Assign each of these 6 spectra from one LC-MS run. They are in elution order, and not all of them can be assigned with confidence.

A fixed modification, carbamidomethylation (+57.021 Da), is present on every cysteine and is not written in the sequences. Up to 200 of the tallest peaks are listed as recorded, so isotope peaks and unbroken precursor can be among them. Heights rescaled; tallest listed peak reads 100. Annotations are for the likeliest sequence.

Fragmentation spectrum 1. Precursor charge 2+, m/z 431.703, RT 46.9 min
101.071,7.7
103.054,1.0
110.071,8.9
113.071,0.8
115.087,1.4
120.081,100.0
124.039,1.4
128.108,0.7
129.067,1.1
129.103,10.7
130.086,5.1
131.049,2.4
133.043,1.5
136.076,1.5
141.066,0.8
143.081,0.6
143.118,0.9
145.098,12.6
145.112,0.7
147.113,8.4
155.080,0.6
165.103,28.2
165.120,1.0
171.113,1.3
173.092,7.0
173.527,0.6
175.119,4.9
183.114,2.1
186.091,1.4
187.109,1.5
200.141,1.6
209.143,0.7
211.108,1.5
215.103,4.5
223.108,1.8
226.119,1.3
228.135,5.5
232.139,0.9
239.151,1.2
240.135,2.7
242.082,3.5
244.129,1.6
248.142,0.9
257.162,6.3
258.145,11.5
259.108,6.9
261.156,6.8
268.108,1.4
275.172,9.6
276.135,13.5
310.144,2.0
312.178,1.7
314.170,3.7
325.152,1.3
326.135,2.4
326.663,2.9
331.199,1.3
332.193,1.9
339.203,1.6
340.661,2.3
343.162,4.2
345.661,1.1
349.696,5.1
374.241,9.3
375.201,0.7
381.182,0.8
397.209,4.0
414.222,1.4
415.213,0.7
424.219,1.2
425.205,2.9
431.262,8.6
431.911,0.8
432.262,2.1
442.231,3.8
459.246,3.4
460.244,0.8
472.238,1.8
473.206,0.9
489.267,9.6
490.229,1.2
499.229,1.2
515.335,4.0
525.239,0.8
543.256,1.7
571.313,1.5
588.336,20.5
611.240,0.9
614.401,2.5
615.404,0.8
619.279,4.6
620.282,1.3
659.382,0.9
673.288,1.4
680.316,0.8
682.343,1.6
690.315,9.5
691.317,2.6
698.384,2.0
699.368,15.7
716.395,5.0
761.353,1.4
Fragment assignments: 110.071 = imm H | 120.081 = imm F | 133.043 = imm C(cam) | 145.098 = a2 | 155.080 = b2-H2O | 173.092 = b2 | 175.119 = y1 | 226.119 = b3-H2O | 244.129 = b3 | 310.144 = y4++ | 312.178 = y2 | 345.661 = y5++ | 381.182 = y6++ | 459.246 = y3 | 619.279 = y4 | 620.282 = y4 isotope | 673.288 = y5-NH3 | 690.315 = y5 | 691.317 = y5 isotope | 761.353 = y6
Sequence: TAACFHR [fairly high, 85%]; alternatively other [very low, 15%]
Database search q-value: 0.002
Specificity: one end was not made by the enzyme

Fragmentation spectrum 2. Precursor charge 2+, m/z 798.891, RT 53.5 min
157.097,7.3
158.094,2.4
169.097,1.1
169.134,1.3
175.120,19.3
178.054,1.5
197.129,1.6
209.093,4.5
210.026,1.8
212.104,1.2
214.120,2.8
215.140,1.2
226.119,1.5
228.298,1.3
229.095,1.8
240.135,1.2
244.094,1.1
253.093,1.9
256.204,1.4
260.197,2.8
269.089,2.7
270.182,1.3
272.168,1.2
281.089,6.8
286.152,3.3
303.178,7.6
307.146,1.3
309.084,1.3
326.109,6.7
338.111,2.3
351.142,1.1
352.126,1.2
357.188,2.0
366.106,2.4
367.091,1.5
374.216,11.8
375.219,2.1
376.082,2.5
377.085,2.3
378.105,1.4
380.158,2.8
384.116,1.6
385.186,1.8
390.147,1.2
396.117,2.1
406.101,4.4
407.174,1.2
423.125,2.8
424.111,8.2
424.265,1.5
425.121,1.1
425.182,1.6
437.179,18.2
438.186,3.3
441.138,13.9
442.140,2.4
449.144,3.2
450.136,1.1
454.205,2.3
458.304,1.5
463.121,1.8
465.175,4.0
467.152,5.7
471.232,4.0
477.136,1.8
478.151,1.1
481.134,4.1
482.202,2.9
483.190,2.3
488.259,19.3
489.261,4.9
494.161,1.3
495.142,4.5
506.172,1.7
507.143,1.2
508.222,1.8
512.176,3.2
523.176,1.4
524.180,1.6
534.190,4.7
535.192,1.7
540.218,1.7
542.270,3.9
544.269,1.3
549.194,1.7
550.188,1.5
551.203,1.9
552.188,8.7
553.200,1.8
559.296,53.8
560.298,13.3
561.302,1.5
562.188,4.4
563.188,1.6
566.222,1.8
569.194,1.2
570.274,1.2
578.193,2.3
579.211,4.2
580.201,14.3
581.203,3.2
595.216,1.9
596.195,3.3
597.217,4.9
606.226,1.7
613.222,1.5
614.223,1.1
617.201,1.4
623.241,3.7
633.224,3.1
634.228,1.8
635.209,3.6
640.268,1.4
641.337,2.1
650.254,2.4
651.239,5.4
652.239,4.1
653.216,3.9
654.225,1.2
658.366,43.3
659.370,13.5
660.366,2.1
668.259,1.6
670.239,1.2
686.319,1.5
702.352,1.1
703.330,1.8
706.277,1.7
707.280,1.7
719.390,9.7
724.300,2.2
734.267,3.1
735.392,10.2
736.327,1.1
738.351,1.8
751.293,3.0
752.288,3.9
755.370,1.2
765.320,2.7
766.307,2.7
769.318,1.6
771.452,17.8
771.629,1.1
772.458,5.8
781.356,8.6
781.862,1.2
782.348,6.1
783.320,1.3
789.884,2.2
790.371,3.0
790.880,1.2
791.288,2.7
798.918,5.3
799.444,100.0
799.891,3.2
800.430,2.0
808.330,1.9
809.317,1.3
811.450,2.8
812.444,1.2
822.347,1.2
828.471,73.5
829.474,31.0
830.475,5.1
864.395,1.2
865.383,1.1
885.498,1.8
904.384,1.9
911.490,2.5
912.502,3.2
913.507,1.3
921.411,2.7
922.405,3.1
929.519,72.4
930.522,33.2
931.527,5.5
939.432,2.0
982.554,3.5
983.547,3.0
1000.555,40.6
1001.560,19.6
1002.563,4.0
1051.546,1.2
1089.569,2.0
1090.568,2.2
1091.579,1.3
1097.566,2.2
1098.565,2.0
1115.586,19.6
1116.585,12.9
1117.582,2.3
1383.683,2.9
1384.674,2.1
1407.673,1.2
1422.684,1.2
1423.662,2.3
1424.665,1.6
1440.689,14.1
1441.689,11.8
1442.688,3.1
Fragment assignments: 157.097 = b2 | 158.094 = y1-NH3 | 175.120 = y1 | 214.120 = b3 | 229.095 = internal GNG | 269.089 = internal NGN[Ammonia-loss] | 270.182 = internal GLV | 286.152 = y2-NH3 | 303.178 = y2 | 326.109 = internal GNGN[Ammonia-loss] | 357.188 = y3-NH3 | 374.216 = y3 | 375.219 = y3 isotope | 384.116 = internal NGN[Ammonia-loss]D | 385.186 = b5 | 454.205 = a6 | 465.175 = b6-NH3 | 471.232 = y4-NH3 | 482.202 = b6 | 488.259 = y4 | 489.261 = y4 isotope | 542.270 = y5-NH3 | 559.296 = y5 | 560.298 = y5 isotope | 561.302 = y5 2nd isotope | 580.201 = b7-NH3 | 581.203 = b7-NH3 isotope | 640.268 = a8 | 641.337 = y6-NH3 | 650.254 = b8-H2O | 651.239 = b8-NH3 | 652.239 = b8-NH3 isotope | 658.366 = y6 | 659.370 = y6 isotope | 668.259 = b8 | 752.288 = b9-NH3 | 769.318 = b9 | 771.452 = y7 | 772.458 = y7 isotope | 789.884 = prec-H2O++ | 808.330 = b10-H2O | 809.317 = b10-NH3 | 811.450 = y8-NH3 | 828.471 = y8 | 829.474 = y8 isotope | 830.475 = y8 2nd isotope | 912.502 = y9-NH3 | 913.507 = y9-NH3 isotope | 921.411 = b11-H2O | 929.519 = y9 | 930.522 = y9 isotope | 931.527 = y9 2nd isotope | 982.554 = y10-H2O | 1000.555 = y10 | 1001.560 = y10 isotope | 1002.563 = y10 2nd isotope | 1097.566 = y11-H2O | 1098.565 = y11-H2O isotope | 1115.586 = y11 | 1116.585 = y11 isotope | 1117.582 = y11 2nd isotope | 1423.662 = y15-NH3 | 1424.665 = y15-NH3 isotope | 1440.689 = y15 | 1441.689 = y15 isotope | 1442.688 = y15 2nd isotope
Sequence: GVGNGN[Ammonia-loss]DATGLVANAQR [medium, 65%]; alternatively GVGN[Ammonia-loss]GNDATGLVANAQR [very low, 5%]; alternatively other [very low, 30%]
Too few site-determining ions to place the modification firmly.

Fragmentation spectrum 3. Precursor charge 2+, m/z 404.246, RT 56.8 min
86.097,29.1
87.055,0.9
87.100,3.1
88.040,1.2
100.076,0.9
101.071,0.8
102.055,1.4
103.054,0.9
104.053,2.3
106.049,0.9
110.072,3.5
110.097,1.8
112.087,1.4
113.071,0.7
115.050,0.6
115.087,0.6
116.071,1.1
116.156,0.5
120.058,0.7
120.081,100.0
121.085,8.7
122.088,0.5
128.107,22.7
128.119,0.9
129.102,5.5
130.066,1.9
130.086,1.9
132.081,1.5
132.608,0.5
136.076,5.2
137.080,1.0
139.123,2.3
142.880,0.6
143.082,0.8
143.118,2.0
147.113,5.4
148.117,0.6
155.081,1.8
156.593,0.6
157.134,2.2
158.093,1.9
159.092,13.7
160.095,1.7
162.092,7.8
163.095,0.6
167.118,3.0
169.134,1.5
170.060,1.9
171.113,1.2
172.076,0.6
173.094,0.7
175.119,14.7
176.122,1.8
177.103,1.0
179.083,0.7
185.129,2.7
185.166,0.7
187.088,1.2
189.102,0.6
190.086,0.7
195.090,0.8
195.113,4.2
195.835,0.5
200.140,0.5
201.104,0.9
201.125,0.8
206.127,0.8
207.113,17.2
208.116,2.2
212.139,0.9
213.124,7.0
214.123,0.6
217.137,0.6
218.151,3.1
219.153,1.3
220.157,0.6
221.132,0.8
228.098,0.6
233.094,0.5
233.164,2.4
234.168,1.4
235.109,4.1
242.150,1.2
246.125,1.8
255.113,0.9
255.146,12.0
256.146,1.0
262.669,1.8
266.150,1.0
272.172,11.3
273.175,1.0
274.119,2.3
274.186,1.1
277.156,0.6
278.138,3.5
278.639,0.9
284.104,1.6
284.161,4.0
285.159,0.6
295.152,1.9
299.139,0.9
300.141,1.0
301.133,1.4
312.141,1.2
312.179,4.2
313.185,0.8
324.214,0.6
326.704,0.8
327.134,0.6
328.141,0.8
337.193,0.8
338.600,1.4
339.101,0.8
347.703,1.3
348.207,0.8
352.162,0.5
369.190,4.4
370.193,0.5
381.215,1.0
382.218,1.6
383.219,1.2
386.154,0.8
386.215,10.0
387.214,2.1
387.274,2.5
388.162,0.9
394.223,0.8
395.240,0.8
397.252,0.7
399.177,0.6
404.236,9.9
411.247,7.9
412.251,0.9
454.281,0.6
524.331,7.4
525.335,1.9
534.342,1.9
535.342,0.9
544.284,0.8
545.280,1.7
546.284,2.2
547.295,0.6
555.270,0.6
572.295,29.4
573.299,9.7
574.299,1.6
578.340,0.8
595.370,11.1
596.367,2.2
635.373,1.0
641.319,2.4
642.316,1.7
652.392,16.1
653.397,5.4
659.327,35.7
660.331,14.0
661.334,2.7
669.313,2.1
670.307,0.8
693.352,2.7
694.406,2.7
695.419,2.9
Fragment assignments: 86.097 = imm L/I | 87.100 = imm L/I isotope | 110.072 = imm H | 112.087 = imm R-NH3 | 128.107 = a1 | 158.093 = y1-NH3 | 175.119 = y1 | 176.122 = y1 isotope | 185.129 = a2 | 195.113 = b2-H2O | 213.124 = b2 | 242.150 = internal GAL | 262.669 = y4++ | 266.150 = b3-H2O | 284.161 = b3 | 295.152 = y2-NH3 | 312.179 = y2 | 313.185 = y2 isotope | 394.223 = y3-NH3 | 395.240 = prec-H2O++ | 411.247 = y3 | 412.251 = y3 isotope | 524.331 = y4 | 525.335 = y4 isotope | 578.340 = y5-NH3 | 595.370 = y5 | 652.392 = y6 | 653.397 = y6 isotope
Sequence: [Acetyl]-LGALVHR [fairly high, 85%]; alternatively other [very low, 15%]
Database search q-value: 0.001

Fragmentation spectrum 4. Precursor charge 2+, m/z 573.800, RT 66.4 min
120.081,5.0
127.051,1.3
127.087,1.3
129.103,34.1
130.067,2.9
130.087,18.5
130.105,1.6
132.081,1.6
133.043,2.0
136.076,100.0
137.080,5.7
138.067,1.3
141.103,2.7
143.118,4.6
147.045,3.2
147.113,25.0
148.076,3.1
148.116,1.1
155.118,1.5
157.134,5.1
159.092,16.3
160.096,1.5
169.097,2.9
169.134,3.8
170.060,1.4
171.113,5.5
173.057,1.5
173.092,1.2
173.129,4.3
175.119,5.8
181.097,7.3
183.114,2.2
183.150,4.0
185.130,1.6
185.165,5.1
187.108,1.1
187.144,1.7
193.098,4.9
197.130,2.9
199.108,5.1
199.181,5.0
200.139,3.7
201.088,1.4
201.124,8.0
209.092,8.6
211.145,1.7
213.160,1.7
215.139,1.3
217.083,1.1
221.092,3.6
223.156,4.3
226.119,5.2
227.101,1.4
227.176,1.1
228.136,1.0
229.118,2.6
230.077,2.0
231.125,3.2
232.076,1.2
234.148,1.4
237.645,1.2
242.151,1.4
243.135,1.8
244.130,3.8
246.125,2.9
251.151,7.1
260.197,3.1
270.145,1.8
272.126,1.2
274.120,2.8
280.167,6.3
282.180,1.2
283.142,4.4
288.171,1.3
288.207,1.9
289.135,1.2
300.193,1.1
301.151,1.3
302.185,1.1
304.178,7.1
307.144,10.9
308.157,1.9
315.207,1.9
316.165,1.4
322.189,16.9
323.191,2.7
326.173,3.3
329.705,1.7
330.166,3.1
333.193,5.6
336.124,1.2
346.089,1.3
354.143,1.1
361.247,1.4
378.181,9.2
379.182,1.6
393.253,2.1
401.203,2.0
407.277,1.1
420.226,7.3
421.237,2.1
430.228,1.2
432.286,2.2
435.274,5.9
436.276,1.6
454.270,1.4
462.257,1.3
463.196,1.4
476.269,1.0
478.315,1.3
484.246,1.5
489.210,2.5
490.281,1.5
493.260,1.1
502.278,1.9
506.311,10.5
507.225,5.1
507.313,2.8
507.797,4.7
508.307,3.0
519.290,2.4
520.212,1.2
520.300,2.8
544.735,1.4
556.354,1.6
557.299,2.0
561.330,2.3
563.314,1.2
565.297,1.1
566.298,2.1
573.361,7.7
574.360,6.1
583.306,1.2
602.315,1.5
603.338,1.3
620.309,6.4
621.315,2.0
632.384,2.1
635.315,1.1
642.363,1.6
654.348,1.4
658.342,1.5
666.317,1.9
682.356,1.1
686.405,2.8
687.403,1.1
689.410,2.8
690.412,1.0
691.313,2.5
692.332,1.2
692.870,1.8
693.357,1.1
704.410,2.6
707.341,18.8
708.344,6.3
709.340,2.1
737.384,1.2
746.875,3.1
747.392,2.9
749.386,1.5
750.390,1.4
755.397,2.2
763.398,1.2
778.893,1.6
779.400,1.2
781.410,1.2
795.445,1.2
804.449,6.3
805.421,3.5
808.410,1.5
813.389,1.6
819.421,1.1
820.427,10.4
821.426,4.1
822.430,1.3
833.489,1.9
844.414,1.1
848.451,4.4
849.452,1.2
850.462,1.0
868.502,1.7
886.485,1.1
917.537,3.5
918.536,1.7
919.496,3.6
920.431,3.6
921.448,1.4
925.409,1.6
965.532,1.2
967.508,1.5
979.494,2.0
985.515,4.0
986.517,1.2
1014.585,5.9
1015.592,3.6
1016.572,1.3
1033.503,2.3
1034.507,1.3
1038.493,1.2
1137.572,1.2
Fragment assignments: 129.103 = y1-H2O | 130.087 = y1-NH3 | 130.105 = y1-H2O isotope | 133.043 = imm C(cam) | 147.113 = y1 | 148.116 = y1 isotope | 199.108 = a2 | 209.092 = b2-H2O | 227.101 = b2 | 282.180 = internal VLS-H2O | 289.135 = y2-H2O | 300.193 = internal VLS | 307.144 = y2 | 326.173 = b3 | 330.166 = internal SLE | 378.181 = y3 | 379.182 = y3 isotope | 401.203 = internal SLEA | 489.210 = y4-H2O | 507.225 = y4 | 620.309 = y5 | 621.315 = y5 isotope | 707.341 = y6 | 708.344 = y6 isotope | 820.427 = y7 | 821.426 = y7 isotope | 822.430 = y7 2nd isotope | 919.496 = y8
Sequence: EPVLSLEACK at M+1 [high, 99%]
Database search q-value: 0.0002

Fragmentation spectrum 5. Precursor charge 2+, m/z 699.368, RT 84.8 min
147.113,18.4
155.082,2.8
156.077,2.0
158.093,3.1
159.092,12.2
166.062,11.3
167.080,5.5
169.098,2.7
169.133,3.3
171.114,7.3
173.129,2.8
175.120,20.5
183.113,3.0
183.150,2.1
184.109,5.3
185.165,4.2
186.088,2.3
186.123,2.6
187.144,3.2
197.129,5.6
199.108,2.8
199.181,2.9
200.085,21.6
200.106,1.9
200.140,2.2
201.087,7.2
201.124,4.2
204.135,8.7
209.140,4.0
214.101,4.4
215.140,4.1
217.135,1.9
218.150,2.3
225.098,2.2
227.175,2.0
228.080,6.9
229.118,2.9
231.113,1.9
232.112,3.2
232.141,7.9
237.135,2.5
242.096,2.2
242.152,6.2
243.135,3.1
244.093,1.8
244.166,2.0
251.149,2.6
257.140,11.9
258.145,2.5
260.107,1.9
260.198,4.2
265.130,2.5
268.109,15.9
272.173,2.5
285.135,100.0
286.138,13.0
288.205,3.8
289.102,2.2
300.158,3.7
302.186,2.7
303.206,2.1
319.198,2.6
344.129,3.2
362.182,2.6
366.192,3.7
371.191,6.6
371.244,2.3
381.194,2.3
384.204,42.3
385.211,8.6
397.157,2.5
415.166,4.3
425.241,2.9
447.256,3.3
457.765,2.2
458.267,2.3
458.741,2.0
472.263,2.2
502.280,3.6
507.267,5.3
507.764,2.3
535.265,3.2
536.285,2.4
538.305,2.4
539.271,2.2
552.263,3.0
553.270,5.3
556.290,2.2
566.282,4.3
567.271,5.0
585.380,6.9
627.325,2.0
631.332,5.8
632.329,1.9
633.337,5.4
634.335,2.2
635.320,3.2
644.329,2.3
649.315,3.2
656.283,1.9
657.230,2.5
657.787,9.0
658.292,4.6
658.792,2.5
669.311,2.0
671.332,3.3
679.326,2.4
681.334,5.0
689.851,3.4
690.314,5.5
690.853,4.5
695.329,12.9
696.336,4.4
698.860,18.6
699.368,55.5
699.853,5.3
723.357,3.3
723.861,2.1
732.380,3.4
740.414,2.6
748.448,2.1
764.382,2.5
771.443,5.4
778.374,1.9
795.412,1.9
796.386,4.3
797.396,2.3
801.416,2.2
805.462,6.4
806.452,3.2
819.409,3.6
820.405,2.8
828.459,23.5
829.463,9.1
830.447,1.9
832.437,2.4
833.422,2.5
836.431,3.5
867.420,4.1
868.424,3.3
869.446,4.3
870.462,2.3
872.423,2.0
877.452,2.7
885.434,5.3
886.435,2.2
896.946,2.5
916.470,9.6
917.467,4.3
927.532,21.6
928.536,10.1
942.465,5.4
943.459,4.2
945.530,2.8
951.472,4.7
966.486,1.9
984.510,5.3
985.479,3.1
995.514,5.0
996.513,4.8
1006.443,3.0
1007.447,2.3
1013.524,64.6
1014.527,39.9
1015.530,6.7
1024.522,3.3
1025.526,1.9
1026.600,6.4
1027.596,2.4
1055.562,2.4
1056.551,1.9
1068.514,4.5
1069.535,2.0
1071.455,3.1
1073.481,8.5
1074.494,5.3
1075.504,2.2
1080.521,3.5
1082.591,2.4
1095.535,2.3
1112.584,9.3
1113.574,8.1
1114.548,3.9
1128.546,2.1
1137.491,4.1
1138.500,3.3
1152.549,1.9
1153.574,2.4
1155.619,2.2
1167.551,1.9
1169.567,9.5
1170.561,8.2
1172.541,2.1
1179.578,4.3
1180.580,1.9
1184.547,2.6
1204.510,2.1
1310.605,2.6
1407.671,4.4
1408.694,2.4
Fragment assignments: 147.113 = y1 | 159.092 = imm W | 200.140 = y2-H2O | 201.124 = y2-NH3 | 218.150 = y2 | 257.140 = a2 | 258.145 = a2 isotope | 285.135 = b2 | 286.138 = b2 isotope | 319.198 = y3 | 366.192 = b3-H2O | 381.194 = internal PPW | 384.204 = b3 | 385.211 = b3 isotope | 447.256 = y4 | 458.741 = y7++ | 507.267 = y8++ | 507.764 = y8++ isotope | 567.271 = internal PPWW | 633.337 = y5 | 634.335 = y5 isotope | 695.329 = internal PPWWQ | 696.336 = internal PPWWQ isotope | 698.860 = prec++ | 699.368 = prec++ isotope | 764.382 = b6 | 916.470 = y7 | 917.467 = y7 isotope | 995.514 = y8-H2O | 996.513 = y8-H2O isotope | 1013.524 = y8 | 1014.527 = y8 isotope | 1015.530 = y8 2nd isotope | 1112.584 = y9 | 1179.578 = b9 | 1180.580 = b9 isotope
Sequence: FHVPPWWQTAK at M+1 [high, 99%]
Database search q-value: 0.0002

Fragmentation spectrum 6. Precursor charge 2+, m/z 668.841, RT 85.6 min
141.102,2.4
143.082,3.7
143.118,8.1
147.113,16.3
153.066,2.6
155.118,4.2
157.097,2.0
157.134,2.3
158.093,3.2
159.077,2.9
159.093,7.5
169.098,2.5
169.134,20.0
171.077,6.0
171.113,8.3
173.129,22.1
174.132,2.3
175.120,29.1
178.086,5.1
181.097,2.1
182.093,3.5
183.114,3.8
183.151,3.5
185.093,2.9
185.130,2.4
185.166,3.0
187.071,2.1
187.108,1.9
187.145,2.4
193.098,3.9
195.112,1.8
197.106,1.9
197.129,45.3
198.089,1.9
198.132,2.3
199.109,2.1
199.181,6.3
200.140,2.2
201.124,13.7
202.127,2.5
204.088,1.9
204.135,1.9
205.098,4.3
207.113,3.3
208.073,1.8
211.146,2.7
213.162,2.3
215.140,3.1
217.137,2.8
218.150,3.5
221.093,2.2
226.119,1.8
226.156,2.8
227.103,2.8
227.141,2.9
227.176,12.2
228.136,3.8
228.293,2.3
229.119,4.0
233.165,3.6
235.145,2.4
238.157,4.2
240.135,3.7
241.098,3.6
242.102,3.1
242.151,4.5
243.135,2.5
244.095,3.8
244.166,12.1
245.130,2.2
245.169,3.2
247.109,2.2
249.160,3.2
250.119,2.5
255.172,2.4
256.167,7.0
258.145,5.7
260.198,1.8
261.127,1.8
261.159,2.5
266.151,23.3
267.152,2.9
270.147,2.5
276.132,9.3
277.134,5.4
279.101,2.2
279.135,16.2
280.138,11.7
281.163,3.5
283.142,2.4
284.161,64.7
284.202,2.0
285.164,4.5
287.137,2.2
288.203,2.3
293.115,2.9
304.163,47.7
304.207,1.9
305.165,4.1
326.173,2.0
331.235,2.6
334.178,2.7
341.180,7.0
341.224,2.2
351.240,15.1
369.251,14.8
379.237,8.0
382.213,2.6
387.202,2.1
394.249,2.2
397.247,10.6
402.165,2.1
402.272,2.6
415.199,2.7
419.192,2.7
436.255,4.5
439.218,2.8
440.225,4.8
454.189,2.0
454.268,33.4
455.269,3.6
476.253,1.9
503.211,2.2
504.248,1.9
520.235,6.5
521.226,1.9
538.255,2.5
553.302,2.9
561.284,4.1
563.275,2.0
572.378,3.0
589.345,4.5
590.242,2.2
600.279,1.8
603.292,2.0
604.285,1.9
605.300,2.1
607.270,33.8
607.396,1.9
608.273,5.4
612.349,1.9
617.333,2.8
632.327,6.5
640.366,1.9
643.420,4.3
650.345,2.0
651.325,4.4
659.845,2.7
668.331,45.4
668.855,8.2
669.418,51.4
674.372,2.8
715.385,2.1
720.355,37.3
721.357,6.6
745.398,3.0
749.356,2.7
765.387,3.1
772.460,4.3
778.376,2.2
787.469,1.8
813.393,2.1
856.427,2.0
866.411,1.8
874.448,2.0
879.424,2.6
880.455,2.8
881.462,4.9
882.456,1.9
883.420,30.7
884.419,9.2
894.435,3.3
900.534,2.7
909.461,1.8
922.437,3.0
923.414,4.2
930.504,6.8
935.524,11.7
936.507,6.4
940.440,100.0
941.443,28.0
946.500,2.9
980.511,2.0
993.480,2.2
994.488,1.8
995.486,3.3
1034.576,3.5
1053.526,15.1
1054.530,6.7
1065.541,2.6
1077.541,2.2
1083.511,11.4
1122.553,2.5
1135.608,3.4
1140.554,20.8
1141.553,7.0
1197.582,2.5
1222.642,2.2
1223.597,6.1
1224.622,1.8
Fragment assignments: 143.118 = internal LG-CO | 158.093 = y1-NH3 | 169.134 = a2 | 171.113 = internal LG | 173.129 = internal SL-CO | 174.132 = internal SL-CO isotope | 175.120 = y1 | 183.114 = internal SL-H2O | 193.098 = internal GY-CO | 197.129 = b2 | 198.132 = b2 isotope | 201.124 = internal SL | 202.127 = internal SL isotope | 221.093 = internal GY | 240.135 = internal GSL-H2O | 256.167 = a3 | 258.145 = internal GSL | 266.151 = b3-H2O | 267.152 = b3-H2O isotope | 284.161 = b3 | 285.164 = b3 isotope | 287.137 = y2-NH3 | 304.163 = y2 | 305.165 = y2 isotope | 334.178 = internal LGY | 369.251 = a4 | 379.237 = b4-H2O | 397.247 = b4 | 402.165 = y3-NH3 | 419.192 = y3 | 436.255 = b5-H2O | 454.268 = b5 | 455.269 = b5 isotope | 503.211 = y4-NH3 | 520.235 = y4 | 590.242 = y5-NH3 | 607.270 = y5 | 608.273 = y5 isotope | 617.333 = b6 | 720.355 = y6 | 721.357 = y6 isotope | 883.420 = y7 | 884.419 = y7 isotope | 922.437 = y8-H2O | 923.414 = y8-NH3 | 940.440 = y8 | 941.443 = y8 isotope | 1053.526 = y9 | 1054.530 = y9 isotope | 1122.553 = y10-H2O | 1140.554 = y10 | 1141.553 = y10 isotope | 1197.582 = y11
Sequence: [Delta:H(2)C(2)]-LGSLGYLSTDER [medium, 70%]; alternatively other [very low, 30%]

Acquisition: Source organism: Bombyx mori. Recorded for this sample: material: whole animal; time: pupa, day 3 post-pupation; stage: pupa. The protease here was trypsin. Instrument used: Orbitrap Exploris 480. Fragmentation used: HCD.